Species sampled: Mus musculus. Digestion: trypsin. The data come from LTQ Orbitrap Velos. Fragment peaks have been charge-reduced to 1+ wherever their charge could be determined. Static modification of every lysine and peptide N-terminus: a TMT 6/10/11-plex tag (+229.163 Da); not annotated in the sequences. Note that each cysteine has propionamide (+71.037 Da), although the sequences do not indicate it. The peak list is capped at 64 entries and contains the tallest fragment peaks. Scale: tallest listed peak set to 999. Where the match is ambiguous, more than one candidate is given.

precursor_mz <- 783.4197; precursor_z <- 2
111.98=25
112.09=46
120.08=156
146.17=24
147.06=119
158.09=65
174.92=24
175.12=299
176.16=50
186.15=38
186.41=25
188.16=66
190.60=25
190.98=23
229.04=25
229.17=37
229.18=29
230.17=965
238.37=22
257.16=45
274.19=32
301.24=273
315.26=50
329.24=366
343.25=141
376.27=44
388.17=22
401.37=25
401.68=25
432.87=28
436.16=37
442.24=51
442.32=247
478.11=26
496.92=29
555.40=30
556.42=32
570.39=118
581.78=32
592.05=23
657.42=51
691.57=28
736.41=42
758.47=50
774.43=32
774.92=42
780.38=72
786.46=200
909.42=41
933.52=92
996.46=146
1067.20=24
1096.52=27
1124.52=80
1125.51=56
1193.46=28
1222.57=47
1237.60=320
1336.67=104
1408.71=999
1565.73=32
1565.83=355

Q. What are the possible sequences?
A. VLQSEFCNAVR
Posterior probability: 0.99

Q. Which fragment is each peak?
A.
  175.12 y1
  274.19 y2
  780.38 y6
  909.42 y7
  996.46 y8
  1124.52 y9
  1237.60 y10
  329.24 b1
  442.32 b2
  570.39 b3
  657.42 b4
  786.46 b5
  933.52 b6
  158.09 y1-NH3
  257.16 y2-NH3
  442.24 y4-NH3
  301.24 a1
  758.47 a5
  774.43 precursor-H2O++
  774.92 precursor-NH3++
  1565.83 precursor
  112.09 R-NH3 immonium
  120.08 F immonium
  230.17 cleaved tag

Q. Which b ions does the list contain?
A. b1, b2, b3, b4, b5 and b6.

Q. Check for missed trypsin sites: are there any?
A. It has none.

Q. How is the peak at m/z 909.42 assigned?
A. That's y7 at m/z 909.42, in other words the last 7 residues (EFCNAVR), charge 1+.